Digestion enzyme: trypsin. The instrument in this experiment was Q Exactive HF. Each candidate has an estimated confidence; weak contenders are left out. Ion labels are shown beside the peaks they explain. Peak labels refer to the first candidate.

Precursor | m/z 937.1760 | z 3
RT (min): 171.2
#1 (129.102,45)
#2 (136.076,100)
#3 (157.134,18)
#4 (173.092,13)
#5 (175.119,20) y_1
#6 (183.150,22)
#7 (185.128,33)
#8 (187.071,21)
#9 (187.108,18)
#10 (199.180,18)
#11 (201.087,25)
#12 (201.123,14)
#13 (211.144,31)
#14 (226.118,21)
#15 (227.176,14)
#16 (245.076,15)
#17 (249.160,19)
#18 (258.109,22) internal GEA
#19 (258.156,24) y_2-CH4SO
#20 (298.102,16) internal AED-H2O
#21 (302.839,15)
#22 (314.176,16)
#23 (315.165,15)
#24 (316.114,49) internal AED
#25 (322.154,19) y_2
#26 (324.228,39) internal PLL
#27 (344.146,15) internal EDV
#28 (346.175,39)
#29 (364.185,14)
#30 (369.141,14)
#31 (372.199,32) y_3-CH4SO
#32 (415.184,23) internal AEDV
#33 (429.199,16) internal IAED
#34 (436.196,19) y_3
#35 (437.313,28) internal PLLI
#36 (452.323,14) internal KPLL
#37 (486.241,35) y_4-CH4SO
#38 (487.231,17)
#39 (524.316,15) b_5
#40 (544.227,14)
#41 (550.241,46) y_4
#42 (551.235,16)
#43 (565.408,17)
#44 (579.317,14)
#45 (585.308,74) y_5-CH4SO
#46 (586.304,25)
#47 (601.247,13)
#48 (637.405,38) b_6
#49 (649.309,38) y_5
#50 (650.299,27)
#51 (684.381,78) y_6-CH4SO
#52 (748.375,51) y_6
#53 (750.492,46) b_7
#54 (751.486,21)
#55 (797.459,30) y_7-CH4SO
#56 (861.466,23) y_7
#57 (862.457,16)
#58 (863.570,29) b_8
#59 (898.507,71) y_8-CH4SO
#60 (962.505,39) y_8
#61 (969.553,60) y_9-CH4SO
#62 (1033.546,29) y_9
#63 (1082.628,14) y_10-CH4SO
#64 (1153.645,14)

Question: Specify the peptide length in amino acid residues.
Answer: Peptide length = 26 residues.

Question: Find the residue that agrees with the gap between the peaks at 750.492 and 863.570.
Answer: Here the gap is 113.078, a match for leucine or isoleucine (L/I) with its residue mass of 113.084.

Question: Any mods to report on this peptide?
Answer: Yes, as follows: oxidation on M25.

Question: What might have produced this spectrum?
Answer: ANKPLLIIAEDVEGEALATLVVNNM[Oxidation]R (secure)

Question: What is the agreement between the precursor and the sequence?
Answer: With a calculated m/z of 937.1758, the error comes to +0.2 ppm.